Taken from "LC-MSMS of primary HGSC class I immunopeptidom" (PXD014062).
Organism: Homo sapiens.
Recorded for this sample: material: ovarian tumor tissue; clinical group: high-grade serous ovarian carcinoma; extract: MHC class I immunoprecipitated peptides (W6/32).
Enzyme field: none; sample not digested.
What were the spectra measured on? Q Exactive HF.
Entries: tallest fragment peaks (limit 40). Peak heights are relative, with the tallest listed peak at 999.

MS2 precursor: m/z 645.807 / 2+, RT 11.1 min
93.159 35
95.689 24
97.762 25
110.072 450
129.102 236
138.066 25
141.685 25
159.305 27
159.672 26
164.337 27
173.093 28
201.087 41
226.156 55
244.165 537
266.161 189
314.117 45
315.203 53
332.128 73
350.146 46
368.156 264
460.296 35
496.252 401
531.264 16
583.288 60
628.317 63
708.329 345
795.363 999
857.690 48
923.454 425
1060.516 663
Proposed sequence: TEHKSPDGRTY (very strong)
Formula: C54H83N17O20 | Calculated mass: 1289.6000 Da | Share of listed intensity explained: 73% | From protein: Pre-mRNA-processing factor 40 homolog A (PRPF40A, O75400) | Residues: 147-157 | Species: Homo sapiens | Precursor neutral mass: 1289.599 Da | Residues whose order the peaks leave open: T1-E2, P6-D7, G8-Y11
Peaks accounted for:
110.072,imm(H)
266.161,int. HK
350.146,b3-18
368.156,b3
496.252,b4
583.288,b5
708.329,y6
795.363,b7
923.454,y8
1060.516,y9